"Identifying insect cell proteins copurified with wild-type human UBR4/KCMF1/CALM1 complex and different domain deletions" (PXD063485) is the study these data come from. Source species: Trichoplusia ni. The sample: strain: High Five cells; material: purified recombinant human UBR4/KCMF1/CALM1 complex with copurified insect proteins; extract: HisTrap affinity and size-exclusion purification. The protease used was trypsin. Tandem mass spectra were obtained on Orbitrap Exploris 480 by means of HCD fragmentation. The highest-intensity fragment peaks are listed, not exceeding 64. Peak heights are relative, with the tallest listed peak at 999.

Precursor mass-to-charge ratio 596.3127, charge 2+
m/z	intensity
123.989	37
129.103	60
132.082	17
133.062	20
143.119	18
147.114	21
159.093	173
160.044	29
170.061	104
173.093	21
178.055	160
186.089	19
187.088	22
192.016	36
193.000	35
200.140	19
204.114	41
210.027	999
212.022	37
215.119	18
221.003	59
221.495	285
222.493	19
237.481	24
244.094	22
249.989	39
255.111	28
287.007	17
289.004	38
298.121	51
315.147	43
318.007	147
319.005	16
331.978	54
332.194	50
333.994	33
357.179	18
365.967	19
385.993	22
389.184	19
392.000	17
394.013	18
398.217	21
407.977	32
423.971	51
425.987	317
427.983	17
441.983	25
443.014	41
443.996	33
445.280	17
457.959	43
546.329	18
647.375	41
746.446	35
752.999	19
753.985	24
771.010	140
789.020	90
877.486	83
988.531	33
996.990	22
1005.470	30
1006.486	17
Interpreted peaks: 129.103 is y1-H2O | 147.114 is y1 | 159.093 is imm W | 298.121 is b2-NH3 | 315.147 is b2 | 332.194 is y3 | 445.280 is y4 | 546.329 is y5 | 647.375 is y6 | 746.446 is y7 | 877.486 is y8
Peptide call: WQMVTTIGQK
Probability: 90%
Monoisotopic mass: 1190.6118 Da
Mass error: -0.8 ppm
Bonds covered: 7 of 9
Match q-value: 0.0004
Organism: Trichoplusia ni
Stretches of unproven order: W1-Q2, G8-Q9